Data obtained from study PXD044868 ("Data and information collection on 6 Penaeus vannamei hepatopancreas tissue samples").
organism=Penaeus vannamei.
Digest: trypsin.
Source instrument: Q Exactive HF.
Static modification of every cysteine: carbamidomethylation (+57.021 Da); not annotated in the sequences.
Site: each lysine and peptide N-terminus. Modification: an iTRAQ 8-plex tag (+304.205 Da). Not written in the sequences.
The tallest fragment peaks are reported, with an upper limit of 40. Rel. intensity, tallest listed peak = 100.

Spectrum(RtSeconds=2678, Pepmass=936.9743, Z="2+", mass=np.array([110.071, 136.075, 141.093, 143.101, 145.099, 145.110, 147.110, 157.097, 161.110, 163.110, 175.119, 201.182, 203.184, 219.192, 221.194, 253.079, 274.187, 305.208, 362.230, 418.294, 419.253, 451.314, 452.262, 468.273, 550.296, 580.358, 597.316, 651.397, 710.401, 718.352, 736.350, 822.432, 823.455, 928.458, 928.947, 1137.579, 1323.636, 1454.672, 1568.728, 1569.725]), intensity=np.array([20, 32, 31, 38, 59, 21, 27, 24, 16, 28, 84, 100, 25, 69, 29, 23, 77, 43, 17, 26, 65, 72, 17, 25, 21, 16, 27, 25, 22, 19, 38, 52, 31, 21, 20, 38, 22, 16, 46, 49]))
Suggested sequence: NMADISDEEYILR
Certainty: good
Calculated monoisotopic mass: 1871.9242 Da
Bond coverage: 5 of 12
Organism: Penaeus vannamei
Assigned peaks:
y1 175.12
y6 822.43
y9 1137.58
y11 1323.64
y12 1454.67
b1 419.25
b2 550.30
b4 736.35
b4-H2O 718.35
b11-NH3 1568.73
precursor-NH3++ 928.46
Imm-Y 136.08
b11-NH3 M+1 1569.73